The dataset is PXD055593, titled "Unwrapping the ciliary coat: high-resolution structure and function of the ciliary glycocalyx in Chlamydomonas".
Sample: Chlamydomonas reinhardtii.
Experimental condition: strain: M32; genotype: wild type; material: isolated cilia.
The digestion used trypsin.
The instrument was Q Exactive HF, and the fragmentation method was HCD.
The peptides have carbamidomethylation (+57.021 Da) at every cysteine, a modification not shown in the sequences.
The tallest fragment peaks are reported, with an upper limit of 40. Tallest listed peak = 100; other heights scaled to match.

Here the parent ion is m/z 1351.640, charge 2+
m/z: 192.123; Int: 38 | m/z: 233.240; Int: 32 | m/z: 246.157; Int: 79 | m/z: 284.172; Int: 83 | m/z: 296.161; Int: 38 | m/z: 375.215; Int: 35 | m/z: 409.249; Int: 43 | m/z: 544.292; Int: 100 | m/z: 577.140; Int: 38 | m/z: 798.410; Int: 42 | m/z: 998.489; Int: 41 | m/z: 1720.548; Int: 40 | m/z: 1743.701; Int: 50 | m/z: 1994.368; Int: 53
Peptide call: PPTLPYEICNNVCDGIESVPYHK - 0.60
Measured neutral mass: 2701.265 Da
Peak assignments:
m/z: 192.123; Int: 38 (?) | m/z: 233.240; Int: 32 (?) | m/z: 246.157; Int: 79 (?) | m/z: 284.172; Int: 83 (y2) | m/z: 296.161; Int: 38 (b3) | m/z: 375.215; Int: 35 (?) | m/z: 409.249; Int: 43 (b4) | m/z: 544.292; Int: 100 (y4) | m/z: 577.140; Int: 38 (?) | m/z: 798.410; Int: 42 (b7) | m/z: 998.489; Int: 41 (?) | m/z: 1720.548; Int: 40 (?) | m/z: 1743.701; Int: 50 (?) | m/z: 1994.368; Int: 53 (?)